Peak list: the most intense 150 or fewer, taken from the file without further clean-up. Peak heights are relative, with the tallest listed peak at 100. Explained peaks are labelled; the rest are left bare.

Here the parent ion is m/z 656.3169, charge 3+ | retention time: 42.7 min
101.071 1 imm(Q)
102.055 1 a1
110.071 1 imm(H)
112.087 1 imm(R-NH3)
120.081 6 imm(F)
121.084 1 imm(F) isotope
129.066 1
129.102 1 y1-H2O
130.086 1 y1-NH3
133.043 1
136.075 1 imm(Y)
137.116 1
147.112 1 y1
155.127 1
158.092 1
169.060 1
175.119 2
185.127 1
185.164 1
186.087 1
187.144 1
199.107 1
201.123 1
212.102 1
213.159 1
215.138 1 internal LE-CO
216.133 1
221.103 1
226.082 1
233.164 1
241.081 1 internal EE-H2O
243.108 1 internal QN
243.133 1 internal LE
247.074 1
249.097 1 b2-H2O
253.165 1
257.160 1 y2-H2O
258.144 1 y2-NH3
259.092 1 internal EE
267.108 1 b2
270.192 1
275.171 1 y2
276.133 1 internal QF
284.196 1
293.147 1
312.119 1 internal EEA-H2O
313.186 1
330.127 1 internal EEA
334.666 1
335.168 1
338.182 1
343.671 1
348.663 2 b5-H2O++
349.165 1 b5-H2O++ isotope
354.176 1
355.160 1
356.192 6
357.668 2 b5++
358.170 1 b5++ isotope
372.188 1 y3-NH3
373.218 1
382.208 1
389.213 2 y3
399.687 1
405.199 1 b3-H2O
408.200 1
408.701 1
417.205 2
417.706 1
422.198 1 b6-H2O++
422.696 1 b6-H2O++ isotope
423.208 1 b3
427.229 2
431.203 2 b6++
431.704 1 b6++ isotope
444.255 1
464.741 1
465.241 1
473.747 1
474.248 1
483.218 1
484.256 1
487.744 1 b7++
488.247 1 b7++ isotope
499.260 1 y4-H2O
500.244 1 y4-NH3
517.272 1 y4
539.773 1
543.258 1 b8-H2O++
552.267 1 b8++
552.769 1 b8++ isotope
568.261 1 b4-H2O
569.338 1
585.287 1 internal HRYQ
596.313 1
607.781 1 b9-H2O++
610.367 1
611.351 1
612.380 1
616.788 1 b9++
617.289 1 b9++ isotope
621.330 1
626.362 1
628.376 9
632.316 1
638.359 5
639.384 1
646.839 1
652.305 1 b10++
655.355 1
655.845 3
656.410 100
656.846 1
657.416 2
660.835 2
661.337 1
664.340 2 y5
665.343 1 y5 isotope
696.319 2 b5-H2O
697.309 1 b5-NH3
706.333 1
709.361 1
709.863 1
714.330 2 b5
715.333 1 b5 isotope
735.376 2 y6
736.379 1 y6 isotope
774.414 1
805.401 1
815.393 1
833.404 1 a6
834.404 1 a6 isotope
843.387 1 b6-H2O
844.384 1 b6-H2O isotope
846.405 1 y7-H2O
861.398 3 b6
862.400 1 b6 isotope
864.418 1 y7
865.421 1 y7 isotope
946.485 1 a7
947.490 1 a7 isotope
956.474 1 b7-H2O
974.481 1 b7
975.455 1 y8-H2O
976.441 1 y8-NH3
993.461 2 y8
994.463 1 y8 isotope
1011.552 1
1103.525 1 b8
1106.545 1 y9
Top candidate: EHRYQFLEEAFQNQK
Chance of being right: 0.60
Alternative assignments: EHRYQFIEEAFQNQK (prob. 0.35)
The I/L forms fit the peaks equally well.

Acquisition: Organism of origin: Homo sapiens. Conditions of this sample: strain: HEK293; material: cells; extract: total proteome; method: SILAC labelling; fraction: 01. Cleavage enzyme: trypsin. Fragmentation was carried out by HCD.